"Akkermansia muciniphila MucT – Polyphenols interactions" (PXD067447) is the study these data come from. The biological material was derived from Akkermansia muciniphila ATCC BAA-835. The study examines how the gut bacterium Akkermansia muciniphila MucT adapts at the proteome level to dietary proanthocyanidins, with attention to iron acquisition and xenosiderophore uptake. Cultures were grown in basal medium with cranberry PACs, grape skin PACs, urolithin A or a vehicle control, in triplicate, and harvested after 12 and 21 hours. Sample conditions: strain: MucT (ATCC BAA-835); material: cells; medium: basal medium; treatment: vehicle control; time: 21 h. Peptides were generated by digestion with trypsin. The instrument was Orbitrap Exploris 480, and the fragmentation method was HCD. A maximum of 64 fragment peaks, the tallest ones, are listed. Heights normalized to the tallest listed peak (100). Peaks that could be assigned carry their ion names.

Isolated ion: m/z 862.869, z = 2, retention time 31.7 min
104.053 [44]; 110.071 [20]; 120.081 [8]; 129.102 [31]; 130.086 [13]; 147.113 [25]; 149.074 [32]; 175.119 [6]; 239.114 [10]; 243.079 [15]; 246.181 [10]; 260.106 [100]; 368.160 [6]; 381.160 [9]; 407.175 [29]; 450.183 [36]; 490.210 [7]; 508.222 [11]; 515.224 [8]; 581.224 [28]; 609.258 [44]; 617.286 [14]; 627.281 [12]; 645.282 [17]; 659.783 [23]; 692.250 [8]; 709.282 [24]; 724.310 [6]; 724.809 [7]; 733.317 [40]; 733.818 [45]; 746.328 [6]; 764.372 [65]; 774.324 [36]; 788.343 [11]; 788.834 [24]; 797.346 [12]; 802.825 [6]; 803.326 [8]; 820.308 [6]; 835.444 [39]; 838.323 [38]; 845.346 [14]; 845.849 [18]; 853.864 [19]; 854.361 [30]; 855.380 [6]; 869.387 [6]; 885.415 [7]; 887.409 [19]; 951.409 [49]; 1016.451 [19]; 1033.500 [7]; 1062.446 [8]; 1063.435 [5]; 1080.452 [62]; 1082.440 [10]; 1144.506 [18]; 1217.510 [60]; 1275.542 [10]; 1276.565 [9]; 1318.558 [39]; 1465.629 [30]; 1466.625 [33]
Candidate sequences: unknown
Neutral mass: 1723.723 Da